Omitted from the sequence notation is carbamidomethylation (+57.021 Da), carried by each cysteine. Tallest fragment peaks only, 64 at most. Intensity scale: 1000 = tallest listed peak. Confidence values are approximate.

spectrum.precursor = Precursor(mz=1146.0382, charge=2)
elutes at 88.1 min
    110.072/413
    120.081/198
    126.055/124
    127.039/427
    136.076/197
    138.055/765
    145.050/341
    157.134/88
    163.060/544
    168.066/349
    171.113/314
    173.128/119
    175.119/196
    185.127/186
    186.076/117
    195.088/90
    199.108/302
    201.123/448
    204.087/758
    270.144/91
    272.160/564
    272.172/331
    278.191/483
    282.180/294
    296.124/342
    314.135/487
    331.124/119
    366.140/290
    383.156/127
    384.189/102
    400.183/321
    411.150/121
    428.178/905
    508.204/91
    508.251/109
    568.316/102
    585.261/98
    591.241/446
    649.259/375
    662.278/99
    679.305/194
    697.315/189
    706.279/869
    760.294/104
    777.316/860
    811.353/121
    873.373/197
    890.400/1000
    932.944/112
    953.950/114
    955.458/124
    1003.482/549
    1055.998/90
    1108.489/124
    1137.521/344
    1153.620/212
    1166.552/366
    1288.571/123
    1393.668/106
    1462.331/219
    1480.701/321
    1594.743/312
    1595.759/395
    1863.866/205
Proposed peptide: PTDNPTANSNLYILAGHENSY
Probability: 99%
Calculated monoisotopic mass: 2290.0502 Da
Precursor error: +5.1 ppm
Bond coverage: 13 of 20
Source protein: Mitogen-activated protein kinase kinase kinase kinase 3 (MAP4K3, Q8IVH8)
Protein positions: 874-894
Organism: Homo sapiens
Explained peaks: Imm-H 110.072 | Imm-Y 136.076 | int LA-CO 157.134 | a2 171.113 | int LA 185.127 | int GH 195.088 | b2 199.108 | int PTA 270.144 | b3-H2O 296.124 | b3 314.135 | int TDN 331.124 | y3 383.156 | int NPTA 384.189 | a4 400.183 | b4-NH3 411.150 | b4 428.178 | b5-NH3 508.204 | int PTANSN 585.261 | y5 649.259 | b7-H2O 679.305 | b7 697.315 | y6 706.279 | y7-NH3 760.294 | y7 777.316 | b8 811.353 | y8-NH3 873.373 | y8 890.400 | y9 1003.482 | b11-NH3 1108.489 | parent-NH3^2 1137.521 | y10 1166.552 | b12 1288.571 | y12 1393.668 | y13 1480.701 | y14 1594.743 | y14+i 1595.759 | y17 1863.866

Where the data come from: Sample source (organism): Homo sapiens. Tandem mass spectra were obtained by HCD.